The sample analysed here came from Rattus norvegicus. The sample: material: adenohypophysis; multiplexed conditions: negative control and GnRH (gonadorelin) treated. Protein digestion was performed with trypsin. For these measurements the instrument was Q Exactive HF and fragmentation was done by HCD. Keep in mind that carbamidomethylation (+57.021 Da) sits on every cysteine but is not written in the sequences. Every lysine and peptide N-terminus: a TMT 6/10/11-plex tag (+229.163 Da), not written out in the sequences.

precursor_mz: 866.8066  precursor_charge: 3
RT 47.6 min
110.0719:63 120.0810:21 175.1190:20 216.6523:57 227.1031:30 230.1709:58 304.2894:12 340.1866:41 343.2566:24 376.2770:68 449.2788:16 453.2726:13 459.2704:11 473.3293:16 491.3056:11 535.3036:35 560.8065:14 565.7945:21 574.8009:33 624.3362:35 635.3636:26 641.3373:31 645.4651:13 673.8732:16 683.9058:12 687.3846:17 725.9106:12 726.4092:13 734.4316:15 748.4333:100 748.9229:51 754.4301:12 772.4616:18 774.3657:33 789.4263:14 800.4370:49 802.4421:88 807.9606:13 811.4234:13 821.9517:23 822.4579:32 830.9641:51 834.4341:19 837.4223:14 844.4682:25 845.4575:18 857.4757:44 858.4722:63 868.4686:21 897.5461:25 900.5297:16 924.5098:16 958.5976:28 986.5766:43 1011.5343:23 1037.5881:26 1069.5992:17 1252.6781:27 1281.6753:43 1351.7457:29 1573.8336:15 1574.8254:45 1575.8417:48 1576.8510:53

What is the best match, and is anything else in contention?
FESAFLSHVVSQHQSLLGNIR - 99%

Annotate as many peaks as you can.
imm(H) = 110.0719, cleaved tag = 230.1709, b9^2 = 624.3362, b8^2 = 574.8009, y12 = 1351.7457, y11 = 1252.6781, y9 = 1037.5881, b7 = 1011.5343, b8-H2O^2 = 565.7945, imm(F) = 120.0810, y1 = 175.1190, y7 = 772.4616, y8 = 900.5297, b10^2 = 673.8732, b6 = 924.5098, b5 = 811.4234, y13^2 M+1 = 726.4092, y13^2 = 725.9106, y4 = 459.2704

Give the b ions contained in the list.
b5, b6, b7, b8, b9 and b10.

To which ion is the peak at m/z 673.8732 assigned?
The ion b10^2 accounts for m/z 673.8732: the first 10 residues (FESAFLSHVV), charge 2+.

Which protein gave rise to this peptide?
ATP synthase F(1) complex subunit alpha, mitochondrial (Atp5f1a, P15999), residues 507 to 527 (not unique: other genes encoding it, 1).